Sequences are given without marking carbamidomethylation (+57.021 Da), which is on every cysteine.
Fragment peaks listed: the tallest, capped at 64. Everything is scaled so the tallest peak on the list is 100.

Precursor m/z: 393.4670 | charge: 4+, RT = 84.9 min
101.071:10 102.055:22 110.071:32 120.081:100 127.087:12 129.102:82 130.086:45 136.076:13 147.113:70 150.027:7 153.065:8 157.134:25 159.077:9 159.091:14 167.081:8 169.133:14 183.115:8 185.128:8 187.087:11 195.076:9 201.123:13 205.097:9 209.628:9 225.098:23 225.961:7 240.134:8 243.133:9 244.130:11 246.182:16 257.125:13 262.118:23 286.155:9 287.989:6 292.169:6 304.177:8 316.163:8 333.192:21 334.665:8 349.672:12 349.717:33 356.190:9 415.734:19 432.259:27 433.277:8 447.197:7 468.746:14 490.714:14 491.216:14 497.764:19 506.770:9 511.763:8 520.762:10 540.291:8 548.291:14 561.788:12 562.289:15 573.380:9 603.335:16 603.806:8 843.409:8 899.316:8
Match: KDPEDVKEVVVWK - 90%
Elemental formula: C72H115N17O22 | Precursor error: -0.9 ppm | Share of listed intensity explained: 34% | Cleavages seen: 5 of 12 | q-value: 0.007 | Taxon: Homo sapiens | Observed mass: 1569.839 Da | Order taken from the database: K1-D2, P3-V9
Assignments: 129.102 [y(1)-H2O+]; 147.113 [y(1)+]; 130.086 [y(1)-NH3+]; 432.259 [y(3)+]; 102.055 [imm. E]; 333.192 [y(2)+]; 562.289 [b(10)-NH3++ 13C]; 159.091 [imm. W]; 561.788 [b(10)-NH3++]; 244.130 [b(2)+]; 520.762 [b(9)++]; 511.763 [b(9)-H2O++]; 316.163 [y(2)-NH3+]

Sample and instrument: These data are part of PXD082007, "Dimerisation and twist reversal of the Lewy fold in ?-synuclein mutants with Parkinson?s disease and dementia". The origin of the sample is Homo sapiens. Experimental condition: material: brain; extract: sarkosyl-insoluble fraction; clinical group: Parkinson's disease; method: label-free LC-MS/MS, Q Exactive Plus. Proteolytic enzyme: trypsin. Fragmentation | HCD.